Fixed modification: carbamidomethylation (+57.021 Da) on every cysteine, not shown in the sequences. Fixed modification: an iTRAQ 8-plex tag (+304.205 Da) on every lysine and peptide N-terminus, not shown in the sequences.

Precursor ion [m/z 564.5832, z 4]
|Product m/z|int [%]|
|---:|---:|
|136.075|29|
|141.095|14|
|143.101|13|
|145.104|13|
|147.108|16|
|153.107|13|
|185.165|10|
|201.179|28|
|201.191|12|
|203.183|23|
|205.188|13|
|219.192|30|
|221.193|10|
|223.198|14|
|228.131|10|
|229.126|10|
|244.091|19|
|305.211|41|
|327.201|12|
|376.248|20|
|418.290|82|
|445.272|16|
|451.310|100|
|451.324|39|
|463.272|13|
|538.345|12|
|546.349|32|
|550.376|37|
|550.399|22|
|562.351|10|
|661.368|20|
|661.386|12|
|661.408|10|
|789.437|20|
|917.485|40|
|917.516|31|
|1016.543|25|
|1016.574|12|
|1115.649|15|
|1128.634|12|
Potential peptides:
#1 LQDQQVVINYSIVK (99%)
Modified residues: only the fixed ones; Matched intensity: 42%; Bonds covered: 9 of 13; Protein: Ena/VASP-like protein (EVL, A0ABI7ZIZ3); Residues: 56-69; Precursor neutral mass: 2254.304 Da
Assigned peaks: 418.290 = b1, 305.211 = whole tag, 917.485 = b5, 451.324 = y1, 550.376 = y2, 546.349 = b2, 136.075 = immonium Y, 789.437 = b4, 1115.649 = b7, 327.201 = int QVV, 661.386 = b3, 1016.574 = b6, 661.408 = y9-NH3++

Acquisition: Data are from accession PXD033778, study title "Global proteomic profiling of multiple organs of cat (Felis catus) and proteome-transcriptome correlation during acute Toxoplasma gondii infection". The sample was taken from Felis catus. Experimental condition: time: 7 days post-infection. Proteolysis was carried out with trypsin. Acquisition instrument: TripleTOF 5600.